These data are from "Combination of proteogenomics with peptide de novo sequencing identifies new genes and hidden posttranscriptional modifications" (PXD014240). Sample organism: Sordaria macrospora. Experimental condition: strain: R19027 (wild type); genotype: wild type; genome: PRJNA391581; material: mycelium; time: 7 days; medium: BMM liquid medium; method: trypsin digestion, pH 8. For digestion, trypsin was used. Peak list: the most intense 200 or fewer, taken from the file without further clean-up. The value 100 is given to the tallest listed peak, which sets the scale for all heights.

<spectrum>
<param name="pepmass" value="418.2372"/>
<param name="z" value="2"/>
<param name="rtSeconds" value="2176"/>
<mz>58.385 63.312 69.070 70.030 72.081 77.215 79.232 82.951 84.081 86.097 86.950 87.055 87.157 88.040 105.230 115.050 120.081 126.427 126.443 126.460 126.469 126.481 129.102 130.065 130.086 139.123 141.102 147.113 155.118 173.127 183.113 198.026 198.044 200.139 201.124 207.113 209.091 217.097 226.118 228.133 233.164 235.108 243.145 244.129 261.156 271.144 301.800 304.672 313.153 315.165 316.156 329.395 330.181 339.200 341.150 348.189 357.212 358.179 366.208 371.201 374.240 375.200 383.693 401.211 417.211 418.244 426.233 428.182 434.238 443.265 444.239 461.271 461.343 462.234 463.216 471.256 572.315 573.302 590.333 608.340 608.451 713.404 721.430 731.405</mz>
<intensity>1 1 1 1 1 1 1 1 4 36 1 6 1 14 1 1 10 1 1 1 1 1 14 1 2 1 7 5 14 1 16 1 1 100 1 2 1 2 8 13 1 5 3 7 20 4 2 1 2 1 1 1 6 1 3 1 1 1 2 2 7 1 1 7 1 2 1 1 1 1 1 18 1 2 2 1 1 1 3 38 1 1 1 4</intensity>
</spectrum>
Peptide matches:
1. NIFSLNK (confidence 98%)
Mods: none
Monoisotopic mass: 834.4600 Da
Explained intensity: 78%
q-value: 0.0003
Source protein: Protein arginine N-methyltransferase (SMACR_02353, A0A8S8ZTB2)
Position in protein: 283-289
Taxon: Sordaria macrospora
Ion assignments: 84.081 (Imm-K-NH3); 86.097 (Imm-L/I); 87.055 (a1); 120.081 (Imm-F); 129.102 (y1-H2O); 130.086 (y1-NH3); 147.113 (y1); 173.127 (internal SL-CO); 183.113 (internal SL-H2O); 200.139 (a2); 201.124 (internal SL); 207.113 (internal FS-CO); 217.097 (internal FS-H2O); 228.133 (b2); 235.108 (internal FS); 243.145 (y2-H2O); 244.129 (y2-NH3); 261.156 (y2); 304.672 (y5 2+); 315.165 (internal SLN); 330.181 (internal IFS-H2O); 348.189 (internal IFS); 357.212 (y3-NH3); 358.179 (b3-NH3); 374.240 (y3); 375.200 (b3); 434.238 (a4); 443.265 (y4-H2O); 461.271 (y4); 462.234 (b4); 590.333 (y5-H2O); 608.340 (y5); 721.430 (y6)